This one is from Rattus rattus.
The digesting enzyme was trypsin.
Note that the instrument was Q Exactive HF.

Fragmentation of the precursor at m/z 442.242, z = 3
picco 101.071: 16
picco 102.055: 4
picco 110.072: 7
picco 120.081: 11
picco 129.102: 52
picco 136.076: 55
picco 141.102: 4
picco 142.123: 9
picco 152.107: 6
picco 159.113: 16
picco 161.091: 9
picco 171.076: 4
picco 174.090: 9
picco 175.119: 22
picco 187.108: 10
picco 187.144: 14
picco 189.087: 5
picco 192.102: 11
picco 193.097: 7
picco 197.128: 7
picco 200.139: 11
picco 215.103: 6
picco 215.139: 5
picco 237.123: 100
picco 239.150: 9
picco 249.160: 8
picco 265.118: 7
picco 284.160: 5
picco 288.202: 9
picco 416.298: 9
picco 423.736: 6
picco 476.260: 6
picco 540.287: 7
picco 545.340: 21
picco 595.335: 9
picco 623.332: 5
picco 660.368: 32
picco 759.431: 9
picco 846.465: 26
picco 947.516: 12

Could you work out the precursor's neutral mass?
With 1.00728 as the proton mass, (m/z − 1.00728) × 3 = 1323.704 Da.

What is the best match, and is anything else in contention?
TYLTSVDEKLR (confidence 99%)

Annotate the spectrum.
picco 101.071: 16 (unknown)
picco 102.055: 4 (Imm-E)
picco 110.072: 7 (unknown)
picco 120.081: 11 (unknown)
picco 129.102: 52 (unknown)
picco 136.076: 55 (Imm-Y)
picco 141.102: 4 (unknown)
picco 142.123: 9 (unknown)
picco 152.107: 6 (unknown)
picco 159.113: 16 (internal SV-CO)
picco 161.091: 9 (internal TS-CO)
picco 171.076: 4 (internal TS-H2O)
picco 174.090: 9 (unknown)
picco 175.119: 22 (y1)
picco 187.108: 10 (internal SV)
picco 187.144: 14 (internal LT-CO)
picco 189.087: 5 (internal TS)
picco 192.102: 11 (unknown)
picco 193.097: 7 (unknown)
picco 197.128: 7 (internal LT-H2O)
picco 200.139: 11 (y3-NH3 2+)
picco 215.103: 6 (internal VD)
picco 215.139: 5 (internal LT)
picco 237.123: 100 (a2)
picco 239.150: 9 (unknown)
picco 249.160: 8 (unknown)
picco 265.118: 7 (b2)
picco 284.160: 5 (unknown)
picco 288.202: 9 (y2)
picco 416.298: 9 (y3)
picco 423.736: 6 (y7 2+)
picco 476.260: 6 (unknown)
picco 540.287: 7 (unknown)
picco 545.340: 21 (y4)
picco 595.335: 9 (unknown)
picco 623.332: 5 (unknown)
picco 660.368: 32 (y5)
picco 759.431: 9 (y6)
picco 846.465: 26 (y7)
picco 947.516: 12 (y8)

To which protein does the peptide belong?
Apolipoprotein C-II (Apoc2, G3V8D4, Rattus norvegicus), residues 59 to 69.

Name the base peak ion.
The annotation at m/z 237.123 is a2, which stands for the first 2 residues (TY), charge 1+, minus CO.

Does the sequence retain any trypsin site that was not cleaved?
1 in total, after K9.